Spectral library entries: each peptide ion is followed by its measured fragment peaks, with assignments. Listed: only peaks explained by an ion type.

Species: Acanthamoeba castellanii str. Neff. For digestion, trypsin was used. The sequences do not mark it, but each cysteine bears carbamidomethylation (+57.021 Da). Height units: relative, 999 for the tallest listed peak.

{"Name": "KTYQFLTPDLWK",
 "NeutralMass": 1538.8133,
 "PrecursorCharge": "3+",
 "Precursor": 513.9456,
 "mzs": [101.07,120.08,129.10,130.09,136.08,147.11,159.09,197.13,201.12,213.09,215.14,229.12,237.12,265.12,292.13,300.17,314.14,316.17,326.17,333.19,393.18,439.20,446.28,504.25,512.25,521.27,540.25,561.30,640.34,650.33,651.32,658.36,668.34,759.40,781.42,872.48],
 "intensities": [61,614,305,90,146,135,201,18,61,114,33,59,31,14,85,21,24,27,214,295,29,29,110,124,24,160,21,90,41,35,91,999,485,435,89,47],
 "label": ["immonium Q","immonium F","y1-H2O","y1-NH3","immonium Y","y1","immonium W","internal LT-H2O","internal DL-CO","internal PD","internal LT","internal DL","internal TY-CO","internal TY","internal YQ","internal LW","internal TPD","y2-NH3","internal PDL","y2","internal TYQ","internal YQF","y3","b4-NH3","internal PDLW","b4","internal TYQF","y4","y5-H2O","b5-H2O","b5-NH3","y5","b5","y6","b6","y7"]}
Assignment confidence: confident, 99%